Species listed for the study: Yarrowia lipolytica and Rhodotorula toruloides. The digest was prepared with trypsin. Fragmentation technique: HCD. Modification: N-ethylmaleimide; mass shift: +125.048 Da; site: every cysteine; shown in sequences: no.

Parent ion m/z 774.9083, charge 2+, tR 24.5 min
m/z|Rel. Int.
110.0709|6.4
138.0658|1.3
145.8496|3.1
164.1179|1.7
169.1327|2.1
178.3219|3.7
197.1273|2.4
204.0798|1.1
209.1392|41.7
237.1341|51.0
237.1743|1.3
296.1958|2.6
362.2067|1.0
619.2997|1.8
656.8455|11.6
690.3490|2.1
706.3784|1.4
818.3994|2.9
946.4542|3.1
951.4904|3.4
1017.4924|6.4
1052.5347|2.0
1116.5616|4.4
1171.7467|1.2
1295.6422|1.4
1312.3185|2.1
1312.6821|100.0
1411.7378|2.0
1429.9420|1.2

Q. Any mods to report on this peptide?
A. None to report.

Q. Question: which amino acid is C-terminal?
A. K = lysine.

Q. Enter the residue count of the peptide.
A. It contains 15 residues.

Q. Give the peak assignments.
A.
- y13, 1312.6821
- b2, 237.1341
- a2, 209.1392
- y13(2+), 656.8455
- y10, 1017.4924
- H immonium, 110.0709
- y11, 1116.5616
- y9, 946.4542
- y8, 818.3994
- int. VPV, 296.1958
- int. VP, 197.1273
- int. VP-28, 169.1327
- y14, 1411.7378
- y6, 619.2997
- y14(2+), 706.3784
- y4, 362.2067

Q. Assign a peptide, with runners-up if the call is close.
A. HVPVVAQQAQETGGK
Conf.: confident

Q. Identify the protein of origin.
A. Proteophosphoglycan ppg4 (FGENESH: predicted gene_8.38, A0A0K3CI75, Rhodotorula toruloides), residues 699 to 713.